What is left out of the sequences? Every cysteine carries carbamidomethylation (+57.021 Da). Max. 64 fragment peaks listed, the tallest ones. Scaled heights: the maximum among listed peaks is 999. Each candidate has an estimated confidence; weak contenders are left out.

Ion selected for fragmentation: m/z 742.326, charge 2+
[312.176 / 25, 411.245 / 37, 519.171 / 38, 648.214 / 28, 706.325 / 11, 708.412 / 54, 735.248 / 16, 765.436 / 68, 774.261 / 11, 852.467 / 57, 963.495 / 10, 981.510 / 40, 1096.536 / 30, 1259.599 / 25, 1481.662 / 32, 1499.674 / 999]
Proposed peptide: LSSMNNMGLSNCR
How sure: 60%
Precursor neutral mass: 1482.637 Da
Fragment matches:
706.325  y6

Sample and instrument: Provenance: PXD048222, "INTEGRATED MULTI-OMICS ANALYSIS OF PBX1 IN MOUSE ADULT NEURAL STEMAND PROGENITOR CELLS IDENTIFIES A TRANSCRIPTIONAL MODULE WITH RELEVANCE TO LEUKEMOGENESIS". organism=Mus musculus. The sample was digested using trypsin. Mass spectrometer: timsTOF Pro 2. Charge deconvolution was applied to those fragments whose charge was readable.